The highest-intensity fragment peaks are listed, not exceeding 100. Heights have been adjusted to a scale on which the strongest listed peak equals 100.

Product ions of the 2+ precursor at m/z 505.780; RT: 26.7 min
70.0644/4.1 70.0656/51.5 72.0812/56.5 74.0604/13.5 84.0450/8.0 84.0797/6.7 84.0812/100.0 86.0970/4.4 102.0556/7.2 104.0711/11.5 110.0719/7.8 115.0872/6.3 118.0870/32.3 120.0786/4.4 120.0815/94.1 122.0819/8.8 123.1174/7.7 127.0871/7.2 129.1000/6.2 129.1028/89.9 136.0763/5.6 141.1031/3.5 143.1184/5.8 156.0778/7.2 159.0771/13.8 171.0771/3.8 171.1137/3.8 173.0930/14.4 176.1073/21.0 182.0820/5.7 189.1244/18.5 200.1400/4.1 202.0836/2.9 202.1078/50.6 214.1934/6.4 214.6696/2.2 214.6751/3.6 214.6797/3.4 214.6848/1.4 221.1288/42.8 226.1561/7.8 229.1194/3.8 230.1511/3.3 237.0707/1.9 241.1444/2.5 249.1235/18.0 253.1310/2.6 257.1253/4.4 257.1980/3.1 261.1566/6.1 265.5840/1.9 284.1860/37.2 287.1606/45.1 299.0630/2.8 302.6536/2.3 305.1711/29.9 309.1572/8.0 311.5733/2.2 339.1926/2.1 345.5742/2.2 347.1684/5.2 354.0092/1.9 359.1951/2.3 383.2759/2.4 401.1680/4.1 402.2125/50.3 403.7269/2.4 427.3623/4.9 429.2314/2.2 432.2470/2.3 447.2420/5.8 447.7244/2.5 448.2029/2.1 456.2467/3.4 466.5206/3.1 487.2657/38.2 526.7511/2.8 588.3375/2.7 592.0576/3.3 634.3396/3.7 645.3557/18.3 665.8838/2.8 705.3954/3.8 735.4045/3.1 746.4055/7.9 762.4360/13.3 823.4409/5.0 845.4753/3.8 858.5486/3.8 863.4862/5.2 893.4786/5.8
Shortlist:
- FTKKETSAV (confidence 0.98)
PTMs: none; Intensity explained: 39%; Protein: N-alpha-acetyltransferase 35, NatC auxiliary subunit (NAA35, Q5VZE5); Protein positions: 250-258; Protein's organism: Homo sapiens; Observed mass: 1009.545 Da
Explained peaks:
72.0812 immonium V
74.0604 immonium T
84.0450 immonium E-18
84.0812 immonium K-17
102.0556 immonium E
118.0870 y1
120.0815 immonium F
171.1137 y2-18
189.1244 y2
221.1288 a2
249.1235 b2
309.1572 y6-17^2+
359.1951 y4-18
432.2470 y8^2+
447.2420 b8^2+
634.3396 y6
735.4045 b6
762.4360 y7
845.4753 y8-18
863.4862 y8
893.4786 b8

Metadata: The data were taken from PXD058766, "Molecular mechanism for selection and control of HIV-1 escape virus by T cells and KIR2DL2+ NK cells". Species listed for the study: Homo sapiens and Human immunodeficiency virus 1. HLA class I-peptide complexes immunoprecipitated with W6/32 from infected cells, acid-eluted, RP-HPLC pre-fractionated into odd/even pools; nanoLC C18 60 min gradient, Q Exactive HF-X DDA, HCD. There was no protease digestion in this experiment.